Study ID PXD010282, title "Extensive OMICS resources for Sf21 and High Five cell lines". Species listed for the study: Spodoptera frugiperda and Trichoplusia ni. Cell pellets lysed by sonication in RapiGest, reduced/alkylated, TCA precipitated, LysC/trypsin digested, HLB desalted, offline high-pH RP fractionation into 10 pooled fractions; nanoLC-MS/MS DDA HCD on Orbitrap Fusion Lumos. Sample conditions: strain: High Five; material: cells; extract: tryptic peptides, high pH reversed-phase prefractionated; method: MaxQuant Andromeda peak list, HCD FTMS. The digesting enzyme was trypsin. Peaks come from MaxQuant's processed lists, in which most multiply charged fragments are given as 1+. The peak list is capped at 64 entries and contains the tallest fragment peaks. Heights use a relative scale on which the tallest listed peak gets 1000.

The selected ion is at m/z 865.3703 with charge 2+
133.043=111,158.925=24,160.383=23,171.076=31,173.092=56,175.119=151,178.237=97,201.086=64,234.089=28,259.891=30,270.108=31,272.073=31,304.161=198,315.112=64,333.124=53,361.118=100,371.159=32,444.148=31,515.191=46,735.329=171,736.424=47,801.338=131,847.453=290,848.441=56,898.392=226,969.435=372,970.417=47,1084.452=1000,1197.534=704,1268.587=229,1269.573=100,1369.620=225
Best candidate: AEC(+57.02)TAIDAYTNTDER (confidence 99%)
Chemical formula: C69H108N20O30S | Monoisotopic mass: 1728.7261 Da | Cleavages seen: 10 of 14 | Species: Trichoplusia ni | Observed mass: 1728.726 Da | Stretches of unproven order: A1-E2, T10-D13
Fragment assignments: {"y1": 175.12, "y2": 304.16, "y6": 735.33, "y7": 898.39, "y8": 969.44, "y9": 1084.45, "y10": 1197.53, "y11": 1268.59, "y12": 1369.62, "b2": 201.09, "b3": 361.12, "b4-H2O": 444.15, "b5-H2O": 515.19, "a2": 173.09, "a3": 333.12, "imm. C(cam)": 133.04}